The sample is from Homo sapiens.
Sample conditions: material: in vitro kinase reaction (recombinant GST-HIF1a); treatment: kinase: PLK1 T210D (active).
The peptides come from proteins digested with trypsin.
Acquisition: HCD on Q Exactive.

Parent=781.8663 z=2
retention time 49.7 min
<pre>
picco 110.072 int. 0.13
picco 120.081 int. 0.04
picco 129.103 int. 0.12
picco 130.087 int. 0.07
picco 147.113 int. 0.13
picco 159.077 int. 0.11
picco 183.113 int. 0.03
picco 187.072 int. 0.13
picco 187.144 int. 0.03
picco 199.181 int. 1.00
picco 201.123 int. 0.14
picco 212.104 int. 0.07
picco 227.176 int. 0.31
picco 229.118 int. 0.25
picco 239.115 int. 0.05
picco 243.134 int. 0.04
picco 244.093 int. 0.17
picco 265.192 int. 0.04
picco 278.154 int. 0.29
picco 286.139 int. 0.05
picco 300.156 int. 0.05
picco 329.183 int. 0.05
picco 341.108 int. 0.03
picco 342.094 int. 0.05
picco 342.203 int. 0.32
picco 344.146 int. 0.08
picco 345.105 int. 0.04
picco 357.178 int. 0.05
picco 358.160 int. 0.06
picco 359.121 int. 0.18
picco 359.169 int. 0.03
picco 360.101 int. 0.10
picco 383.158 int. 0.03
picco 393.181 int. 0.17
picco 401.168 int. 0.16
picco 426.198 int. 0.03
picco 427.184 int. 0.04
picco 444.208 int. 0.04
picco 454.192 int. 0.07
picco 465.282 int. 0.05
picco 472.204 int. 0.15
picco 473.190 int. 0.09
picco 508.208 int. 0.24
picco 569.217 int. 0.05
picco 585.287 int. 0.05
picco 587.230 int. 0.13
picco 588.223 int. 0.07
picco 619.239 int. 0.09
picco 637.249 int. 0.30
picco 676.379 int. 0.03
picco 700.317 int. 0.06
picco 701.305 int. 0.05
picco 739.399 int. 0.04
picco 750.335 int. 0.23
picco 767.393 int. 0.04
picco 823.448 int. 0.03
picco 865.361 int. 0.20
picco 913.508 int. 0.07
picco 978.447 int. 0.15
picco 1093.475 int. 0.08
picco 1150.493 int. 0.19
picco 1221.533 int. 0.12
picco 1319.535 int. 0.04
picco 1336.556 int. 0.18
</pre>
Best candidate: LLDAGDLDIEDDMK
Confidence: 99%
Modifications: none
Mass error: -0.1 ppm
Backbone bonds with an ion: 12 of 13
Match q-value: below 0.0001
From protein: Hypoxia-inducible factor 1-alpha (HIF1A, Q16665)
Residues: 72-85
Taxon: Homo sapiens
Order not shown by the fragments: none
Peak labels: 199.181 (a2), 342.203 (b3), 227.176 (b2), 637.249 (y5), 278.154 (y2), 229.118 (LD internal), 508.208 (y4), 750.335 (y6), 865.361 (y7), 1150.493 (y10), 1336.556 (y12), 359.121 (DAGD internal), 244.093 (DAG internal), 393.181 (y3), 401.168 (GDLD internal), 978.447 (y8), 201.123 (LD-28 internal), 147.113 (y1), 187.072 (DA internal), 1221.533 (y11), 129.103 (y1-18), 159.077 (DA-28 internal), 360.101 (EDD internal), 619.239 (y5-18), 473.190 (DIED internal), 344.146 (DLD internal), 1093.475 (y9), 130.087 (y1-17), 358.160 (DIE internal), 357.178 (LDAG internal), 300.156 (LDA internal), 342.094 (EDD-18 internal), 585.287 (b6), 286.139 (GDL internal), 243.134 (IE internal), 1319.535 (y12-17)